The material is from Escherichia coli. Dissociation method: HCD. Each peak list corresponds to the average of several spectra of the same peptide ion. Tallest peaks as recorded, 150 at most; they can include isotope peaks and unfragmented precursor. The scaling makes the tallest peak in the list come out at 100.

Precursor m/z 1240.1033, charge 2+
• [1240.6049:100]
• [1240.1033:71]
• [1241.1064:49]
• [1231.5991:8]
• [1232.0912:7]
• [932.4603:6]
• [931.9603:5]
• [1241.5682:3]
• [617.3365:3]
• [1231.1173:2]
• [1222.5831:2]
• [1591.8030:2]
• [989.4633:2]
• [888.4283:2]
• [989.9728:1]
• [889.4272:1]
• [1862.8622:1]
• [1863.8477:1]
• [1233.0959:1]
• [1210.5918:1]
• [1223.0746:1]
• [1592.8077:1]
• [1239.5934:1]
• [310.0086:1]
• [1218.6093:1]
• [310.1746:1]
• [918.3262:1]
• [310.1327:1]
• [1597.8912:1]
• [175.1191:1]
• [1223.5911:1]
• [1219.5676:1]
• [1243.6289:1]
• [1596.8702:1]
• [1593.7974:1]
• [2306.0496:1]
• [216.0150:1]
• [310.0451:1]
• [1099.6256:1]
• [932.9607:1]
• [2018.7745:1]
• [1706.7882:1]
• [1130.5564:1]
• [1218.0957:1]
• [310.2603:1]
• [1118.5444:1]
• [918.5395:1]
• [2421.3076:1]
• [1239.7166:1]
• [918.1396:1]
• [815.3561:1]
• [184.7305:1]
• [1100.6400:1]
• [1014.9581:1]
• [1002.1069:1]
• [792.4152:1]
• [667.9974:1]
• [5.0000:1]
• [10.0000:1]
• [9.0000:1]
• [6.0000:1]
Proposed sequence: LMKEDRDANYIAQNAEGATVNR
Reliability: 90%
Other possibilities: none found
Intensity explained: 92%
Annotated peaks: y1+ 175.1191 | y6+ 617.3365 | b7+ 888.4283 | b7+ iso1 889.4272 | b16++ 931.9603 | b16++ iso1 932.4603 | b16++ iso2 932.9607 | y18++ 989.4633 | y18++ iso1 989.9728 | y11+ 1130.5564 | b10-NH3+ 1219.5676 | precursor-H2O++ 1231.1173 | precursor-NH3++ 1231.5991 | precursor-NH3++ iso1 1232.0912 | precursor++ 1240.1033 | precursor++ iso1 1240.6049 | precursor++ iso2 1241.1064 | y12+ 1243.6289 | y15+ 1591.8030 | y15+ iso1 1592.8077 | y15+ iso2 1593.7974 | y16+ 1706.7882 | b16+ 1862.8622 | b16+ iso1 1863.8477